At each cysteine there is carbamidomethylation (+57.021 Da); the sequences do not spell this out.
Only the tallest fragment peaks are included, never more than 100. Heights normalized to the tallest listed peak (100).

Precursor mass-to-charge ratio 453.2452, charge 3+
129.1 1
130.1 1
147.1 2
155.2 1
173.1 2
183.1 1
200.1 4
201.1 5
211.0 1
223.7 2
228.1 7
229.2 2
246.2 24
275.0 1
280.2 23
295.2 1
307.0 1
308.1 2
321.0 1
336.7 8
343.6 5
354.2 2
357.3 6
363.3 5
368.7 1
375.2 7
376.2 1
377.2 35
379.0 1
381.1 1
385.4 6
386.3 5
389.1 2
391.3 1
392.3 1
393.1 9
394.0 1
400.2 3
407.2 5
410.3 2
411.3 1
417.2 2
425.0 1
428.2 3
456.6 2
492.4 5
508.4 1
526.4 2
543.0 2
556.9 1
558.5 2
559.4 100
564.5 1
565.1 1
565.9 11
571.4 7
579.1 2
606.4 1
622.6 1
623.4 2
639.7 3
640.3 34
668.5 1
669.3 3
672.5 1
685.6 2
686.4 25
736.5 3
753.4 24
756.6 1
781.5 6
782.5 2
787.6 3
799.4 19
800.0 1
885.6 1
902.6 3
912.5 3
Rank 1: NLDLDS(fo)IIAEVK, 90%
PTMs: formylation on S6; Formula: C59H100N14O22; Intensity explained: 54%; Bond coverage: 8 of 11; Measured neutral mass: 1356.714 Da
Marked peaks: 246.2 -> y2 | 375.2 -> y3 | 559.4 -> y5 | 280.2 -> y5++ | 336.7 -> y6++ | 787.6 -> y7 | 902.6 -> y8 | 565.9 -> y10++ | 228.1 -> b2 | 571.4 -> b5 | 686.4 -> b6 | 799.4 -> b7 | 400.2 -> b7++ | 912.5 -> b8 | 492.4 -> b9++ | 357.3 -> y3-H2O | 200.1 -> a2 | 376.2 -> y3 isotope

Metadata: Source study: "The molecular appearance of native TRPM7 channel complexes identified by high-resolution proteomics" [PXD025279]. Enzymatic digestion was performed using trypsin. Spectrometer: LTQ Orbitrap Elite. Fragment masses are of low resolution, good to about 0.5 m/z.